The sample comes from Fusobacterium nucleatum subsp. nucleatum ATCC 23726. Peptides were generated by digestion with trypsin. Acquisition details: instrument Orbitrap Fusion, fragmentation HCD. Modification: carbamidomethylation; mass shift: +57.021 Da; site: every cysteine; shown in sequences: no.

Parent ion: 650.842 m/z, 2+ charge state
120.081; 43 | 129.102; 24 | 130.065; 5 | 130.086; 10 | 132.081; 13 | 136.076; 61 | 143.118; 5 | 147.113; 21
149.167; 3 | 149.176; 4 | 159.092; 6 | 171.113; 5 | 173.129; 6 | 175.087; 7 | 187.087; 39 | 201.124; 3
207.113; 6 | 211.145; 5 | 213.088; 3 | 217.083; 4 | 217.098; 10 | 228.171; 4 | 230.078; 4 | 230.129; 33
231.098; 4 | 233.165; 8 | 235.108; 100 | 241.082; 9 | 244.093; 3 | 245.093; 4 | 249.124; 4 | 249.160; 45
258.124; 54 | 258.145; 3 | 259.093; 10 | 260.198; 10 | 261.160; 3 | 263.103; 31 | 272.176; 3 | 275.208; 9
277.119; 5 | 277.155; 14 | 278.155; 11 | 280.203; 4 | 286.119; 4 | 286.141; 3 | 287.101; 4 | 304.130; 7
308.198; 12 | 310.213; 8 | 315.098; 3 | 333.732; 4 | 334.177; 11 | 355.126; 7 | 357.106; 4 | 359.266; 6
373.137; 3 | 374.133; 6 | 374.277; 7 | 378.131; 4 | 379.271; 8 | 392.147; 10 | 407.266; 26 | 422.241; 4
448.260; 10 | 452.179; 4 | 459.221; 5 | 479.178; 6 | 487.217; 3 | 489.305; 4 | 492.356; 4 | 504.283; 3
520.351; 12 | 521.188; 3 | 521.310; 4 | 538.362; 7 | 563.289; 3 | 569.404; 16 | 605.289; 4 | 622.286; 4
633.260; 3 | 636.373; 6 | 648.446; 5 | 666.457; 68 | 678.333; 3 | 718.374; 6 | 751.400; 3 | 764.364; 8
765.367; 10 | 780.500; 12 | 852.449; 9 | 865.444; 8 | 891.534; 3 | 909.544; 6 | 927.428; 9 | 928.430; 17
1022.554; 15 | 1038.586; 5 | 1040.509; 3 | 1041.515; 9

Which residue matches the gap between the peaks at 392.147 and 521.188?
The gap comes to 129.041. The residue that fits is glutamate (E), residue mass 129.043.

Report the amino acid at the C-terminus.
The residue is lysine (K).

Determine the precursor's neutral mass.
1299.669 Da; that is (m/z − 1.00728) times 2.

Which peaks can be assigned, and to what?
imm(F) 120.081, y1-H2O 129.102, y1-NH3 130.086, y1 147.113, a2 235.108, b2-H2O 245.093, y2 260.198, b2 263.103, int. PPL 308.198, int. PLV 310.213, y6(2+) 333.732, int. EEN-H2O 355.126, y3 359.266, int. EEN 373.137, b3-H2O 374.133, b3 392.147, int. PPLV 407.266, int. NPPL 422.241, int. PPLVI 520.351, b4 521.188, y5 569.404, y6 666.457, y7 780.500, y8-H2O 891.534, y8 909.544, y9 1038.586

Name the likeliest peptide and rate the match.
#1 DFEENPPLVIK (99%)

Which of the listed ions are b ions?
b2, b3 and b4.

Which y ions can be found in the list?
y1, y2, y3, y5, y6, y7, y8 and y9.

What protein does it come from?
Adenosylmethionine-8-amino-7-oxononanoate aminotransferase (bioA, D5RA44), residues 25 to 35.